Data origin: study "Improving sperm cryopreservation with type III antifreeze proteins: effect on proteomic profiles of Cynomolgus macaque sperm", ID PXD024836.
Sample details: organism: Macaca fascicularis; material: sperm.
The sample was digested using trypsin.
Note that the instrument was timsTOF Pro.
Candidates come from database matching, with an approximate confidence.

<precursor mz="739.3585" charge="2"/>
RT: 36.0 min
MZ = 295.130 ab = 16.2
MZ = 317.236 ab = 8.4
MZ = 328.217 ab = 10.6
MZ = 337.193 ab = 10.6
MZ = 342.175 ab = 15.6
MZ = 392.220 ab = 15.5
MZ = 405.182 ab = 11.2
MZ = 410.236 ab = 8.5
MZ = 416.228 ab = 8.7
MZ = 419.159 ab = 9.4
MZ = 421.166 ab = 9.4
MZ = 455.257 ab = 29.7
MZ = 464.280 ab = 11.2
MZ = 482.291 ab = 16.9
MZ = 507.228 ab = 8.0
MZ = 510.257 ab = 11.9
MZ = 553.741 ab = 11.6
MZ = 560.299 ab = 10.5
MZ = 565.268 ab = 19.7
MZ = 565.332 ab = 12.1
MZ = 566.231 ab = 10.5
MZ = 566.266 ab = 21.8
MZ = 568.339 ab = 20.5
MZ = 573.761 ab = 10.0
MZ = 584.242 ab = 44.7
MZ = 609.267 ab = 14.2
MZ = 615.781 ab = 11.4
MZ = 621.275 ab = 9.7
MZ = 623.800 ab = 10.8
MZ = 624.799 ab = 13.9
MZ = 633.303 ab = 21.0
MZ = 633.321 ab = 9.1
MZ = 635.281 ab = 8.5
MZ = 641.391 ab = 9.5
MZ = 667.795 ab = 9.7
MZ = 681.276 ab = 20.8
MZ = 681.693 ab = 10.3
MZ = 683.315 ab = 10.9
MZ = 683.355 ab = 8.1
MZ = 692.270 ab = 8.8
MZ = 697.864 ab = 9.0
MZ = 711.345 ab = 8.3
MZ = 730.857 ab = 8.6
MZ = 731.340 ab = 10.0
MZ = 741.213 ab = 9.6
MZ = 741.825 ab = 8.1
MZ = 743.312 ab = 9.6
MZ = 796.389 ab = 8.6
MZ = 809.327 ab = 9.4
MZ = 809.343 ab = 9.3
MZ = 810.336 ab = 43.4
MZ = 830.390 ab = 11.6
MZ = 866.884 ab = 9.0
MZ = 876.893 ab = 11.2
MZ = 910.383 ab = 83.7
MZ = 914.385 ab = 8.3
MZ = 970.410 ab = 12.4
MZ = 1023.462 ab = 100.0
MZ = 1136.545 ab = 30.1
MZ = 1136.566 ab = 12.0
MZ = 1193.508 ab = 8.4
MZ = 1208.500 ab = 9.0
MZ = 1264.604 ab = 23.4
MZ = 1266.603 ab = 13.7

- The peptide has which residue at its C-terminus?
  R, arginine.

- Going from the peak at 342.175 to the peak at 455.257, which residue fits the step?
  The match is leucine or isoleucine (L/I): gap 113.082, residue mass 113.084.

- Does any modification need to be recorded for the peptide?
  Nope.

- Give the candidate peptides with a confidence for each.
  NVQILTDEQFDR, 99%

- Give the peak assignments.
  y4 565.268, y6 809.343, y7 910.383, y8 1023.462, y9 1136.566, y10 1264.604, b3 342.175, b4 455.257, b5 568.339, y10-H2O²⁺ 623.800, precursor-NH3²⁺ 730.857

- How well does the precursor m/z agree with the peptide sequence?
  Error -12.5 ppm vs. calculated m/z 739.3677.

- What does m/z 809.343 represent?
  The ion observed at m/z 809.343 is y6. It represents the last 6 residues (DEQFDR), charge 1+.

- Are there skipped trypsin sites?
  Missed sites: 0.

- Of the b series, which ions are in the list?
  b3, b4 and b5.